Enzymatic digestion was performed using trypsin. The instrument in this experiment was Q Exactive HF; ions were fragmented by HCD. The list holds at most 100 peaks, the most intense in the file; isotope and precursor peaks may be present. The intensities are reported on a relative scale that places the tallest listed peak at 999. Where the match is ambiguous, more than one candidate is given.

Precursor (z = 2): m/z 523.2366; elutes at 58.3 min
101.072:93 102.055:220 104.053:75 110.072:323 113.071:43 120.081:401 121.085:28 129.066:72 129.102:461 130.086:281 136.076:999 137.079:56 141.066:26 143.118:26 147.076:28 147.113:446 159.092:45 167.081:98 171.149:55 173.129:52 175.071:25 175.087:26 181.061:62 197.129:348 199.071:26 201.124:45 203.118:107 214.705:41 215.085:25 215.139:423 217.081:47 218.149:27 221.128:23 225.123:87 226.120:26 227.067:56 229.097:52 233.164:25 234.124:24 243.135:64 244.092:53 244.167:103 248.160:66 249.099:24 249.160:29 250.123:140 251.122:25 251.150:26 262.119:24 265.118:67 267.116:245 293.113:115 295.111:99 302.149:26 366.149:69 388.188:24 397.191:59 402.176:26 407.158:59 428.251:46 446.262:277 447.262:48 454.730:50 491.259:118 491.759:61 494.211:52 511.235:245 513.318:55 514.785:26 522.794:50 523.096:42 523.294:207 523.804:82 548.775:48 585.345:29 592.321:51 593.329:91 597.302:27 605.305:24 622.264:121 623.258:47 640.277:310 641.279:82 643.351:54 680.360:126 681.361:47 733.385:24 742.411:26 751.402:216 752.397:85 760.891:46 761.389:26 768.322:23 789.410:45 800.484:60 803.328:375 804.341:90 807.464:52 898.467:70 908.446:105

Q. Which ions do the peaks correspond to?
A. 147.113 -> y1; 250.123 -> y2; 397.191 -> y3; 511.235 -> y4; 640.277 -> y5; 402.176 -> y6^2; 243.135 -> b2; 129.102 -> y1-18; 130.086 -> y1-17; 494.211 -> y4-17; 622.264 -> y5-18; 623.258 -> y5-17; 225.123 -> b2-18; 388.188 -> b3-18; 102.055 -> a1; 215.139 -> a2; 234.124 -> NF-28 internal; 244.092 -> EN internal; 262.119 -> NF internal; 265.118 -> YE-28 internal; 293.113 -> YE internal; 407.158 -> YEN internal; 120.081 -> immonium F; 136.076 -> immonium Y; 121.085 -> immonium F isotope; 137.079 -> immonium Y isotope; 641.279 -> y5 isotope

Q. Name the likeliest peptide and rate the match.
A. {"ELYENFCK": "99%"}
Apparently also in the isolation window: M(ox)FASFPTTK/2 at m/z 523.26, with 248.160 -> y2; 295.111 -> b2; 366.149 -> b3; 446.262 -> y4; 593.329 -> y5; 680.360 -> y6; 751.402 -> y7; 898.467 -> y8